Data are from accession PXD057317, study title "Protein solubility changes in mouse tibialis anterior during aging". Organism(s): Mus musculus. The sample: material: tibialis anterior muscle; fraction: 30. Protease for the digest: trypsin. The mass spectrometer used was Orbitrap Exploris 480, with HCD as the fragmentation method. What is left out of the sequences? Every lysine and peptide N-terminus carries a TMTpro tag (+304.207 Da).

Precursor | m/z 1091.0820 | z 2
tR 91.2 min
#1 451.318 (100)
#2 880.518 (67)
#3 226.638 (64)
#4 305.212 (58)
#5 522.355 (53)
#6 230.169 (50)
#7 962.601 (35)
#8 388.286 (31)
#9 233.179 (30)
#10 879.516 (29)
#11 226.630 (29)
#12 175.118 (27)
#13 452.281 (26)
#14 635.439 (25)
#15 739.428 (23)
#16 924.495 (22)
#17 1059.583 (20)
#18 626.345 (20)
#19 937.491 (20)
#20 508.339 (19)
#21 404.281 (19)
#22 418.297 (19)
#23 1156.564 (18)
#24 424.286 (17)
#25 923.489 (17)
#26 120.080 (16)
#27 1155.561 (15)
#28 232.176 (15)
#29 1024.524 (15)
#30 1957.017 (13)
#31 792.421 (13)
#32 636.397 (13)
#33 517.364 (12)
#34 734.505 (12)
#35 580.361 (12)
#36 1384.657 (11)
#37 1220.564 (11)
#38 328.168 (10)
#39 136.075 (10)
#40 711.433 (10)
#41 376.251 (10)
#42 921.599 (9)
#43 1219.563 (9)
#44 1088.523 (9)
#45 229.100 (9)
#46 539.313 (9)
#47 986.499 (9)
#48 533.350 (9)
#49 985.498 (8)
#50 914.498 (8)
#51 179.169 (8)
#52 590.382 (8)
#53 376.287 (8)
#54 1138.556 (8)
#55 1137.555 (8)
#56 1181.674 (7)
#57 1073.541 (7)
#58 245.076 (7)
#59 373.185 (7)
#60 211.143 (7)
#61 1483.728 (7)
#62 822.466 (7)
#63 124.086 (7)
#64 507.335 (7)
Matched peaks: 451.32: y1 | 522.36: y2 | 635.44: y3 | 734.51: y4 | 962.60: y6 | 452.28: b1 | 539.31: b2 | 626.35: b3 | 739.43: b4 | 1088.52: b7 | 1219.56: b8 | 822.47: b5-CH4SO | 937.49: b6-CH4SO | 1024.52: b7-CH4SO | 1155.56: b8-CH4SO | 424.29: a1 | 711.43: a4 | 328.17: int(PMV) | 120.08: imm(F) | 305.21: whole tag | 1156.56: b8-CH4SO isotope | 1220.56: b8 isotope
Proposed peptide: FSSLM(ox)DSMPMVLAK
Match probability: 0.65
Alternative assignments: FSSLMDSM(ox)PMVLAK (confidence 0.35)
The peaks do not settle the modification site.
From protein: Nebulin (Neb, A0A571BF58)
Protein positions: 2694-2707
Neutral mass: 2180.149 Da